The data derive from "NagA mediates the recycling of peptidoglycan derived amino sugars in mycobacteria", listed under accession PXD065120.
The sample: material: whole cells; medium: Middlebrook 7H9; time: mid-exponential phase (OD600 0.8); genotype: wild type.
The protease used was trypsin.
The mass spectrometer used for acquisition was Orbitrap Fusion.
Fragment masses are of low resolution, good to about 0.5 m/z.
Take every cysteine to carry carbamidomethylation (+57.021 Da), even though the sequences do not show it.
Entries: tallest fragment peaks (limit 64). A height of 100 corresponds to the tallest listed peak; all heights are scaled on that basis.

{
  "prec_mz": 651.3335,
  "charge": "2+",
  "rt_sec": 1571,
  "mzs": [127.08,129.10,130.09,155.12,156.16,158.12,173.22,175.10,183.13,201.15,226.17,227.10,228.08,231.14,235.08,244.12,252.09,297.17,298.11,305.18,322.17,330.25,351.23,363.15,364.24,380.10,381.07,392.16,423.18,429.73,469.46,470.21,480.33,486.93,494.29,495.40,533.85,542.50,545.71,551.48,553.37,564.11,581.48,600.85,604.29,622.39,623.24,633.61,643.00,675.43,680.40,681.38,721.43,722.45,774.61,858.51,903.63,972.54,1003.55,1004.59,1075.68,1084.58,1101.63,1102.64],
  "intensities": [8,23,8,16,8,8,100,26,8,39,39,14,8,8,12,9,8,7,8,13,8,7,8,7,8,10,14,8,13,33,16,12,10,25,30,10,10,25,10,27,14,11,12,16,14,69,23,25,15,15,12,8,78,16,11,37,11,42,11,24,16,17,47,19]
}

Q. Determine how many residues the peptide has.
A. The peptide has 11 residues.

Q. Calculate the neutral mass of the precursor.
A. 1300.652 Da, where the mass equals 2 times (m/z − 1.00728).

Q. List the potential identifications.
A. TVENHVQATFR
Reliability: almost certain, 99%

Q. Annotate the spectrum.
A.
* 175.10 = y(1) +R
* 322.17 = y(2) +F
* 423.18 = y(3) +T
* 494.29 = y(4) +A
* 622.39 = y(5) +Q
* 721.43 = y(6) +V
* 858.51 = y(7) +H
* 429.73 = y(7)++
* 972.54 = y(8) +N
* 486.93 = y(8)++
* 1101.63 = y(9) +E
* 551.48 = y(9)++
* 600.85 = y(10)++ +V
* 201.15 = b(2) +TV
* 330.25 = b(3) +E
* 680.40 = b(6) +NHV
* 158.12 = y(1)-NH3
* 305.18 = y(2)-NH3
* 1084.58 = y(9)-NH3
* 183.13 = b(2)-H2O
* 173.22 = a(2)
* 495.40 = y(4) isotope
* 623.24 = y(5) isotope
* 722.45 = y(6) isotope
* 1102.64 = y(9) isotope

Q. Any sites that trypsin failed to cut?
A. Missed cleavages: none.

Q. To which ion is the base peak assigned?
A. The ion a(2) accounts for m/z 173.22: the first 2 residues (TV), charge 1+, minus CO.

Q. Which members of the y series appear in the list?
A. y1, y2, y3, y4, y5, y6, y7, y8, y9 and y10.

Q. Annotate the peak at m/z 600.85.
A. m/z 600.85: y(10)++, the last 10 residues (VENHVQATFR), charge 2+.